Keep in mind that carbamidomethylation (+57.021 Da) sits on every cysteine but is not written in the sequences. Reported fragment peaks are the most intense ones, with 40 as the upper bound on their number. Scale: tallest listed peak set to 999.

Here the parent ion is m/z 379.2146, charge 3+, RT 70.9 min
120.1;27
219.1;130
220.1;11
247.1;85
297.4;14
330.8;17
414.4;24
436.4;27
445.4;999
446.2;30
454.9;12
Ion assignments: no assignments
Best match: not identified
Measured neutral mass: 1134.622 Da

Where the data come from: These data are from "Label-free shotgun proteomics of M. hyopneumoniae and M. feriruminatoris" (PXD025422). Species in the dataset: Mesomycoplasma hyopneumoniae 232 and Mycoplasma feriruminatoris. Conditions of this sample: strain: 232; material: cells; medium: Hayflick medium without glucose with 0.5% sodium pyruvate; time: 48 h growth. The proteins underwent trypsin digestion. Fragmentation was carried out by CID, with LTQ Orbitrap Velos as the instrument. Fragment masses are of low resolution, good to about 0.5 m/z.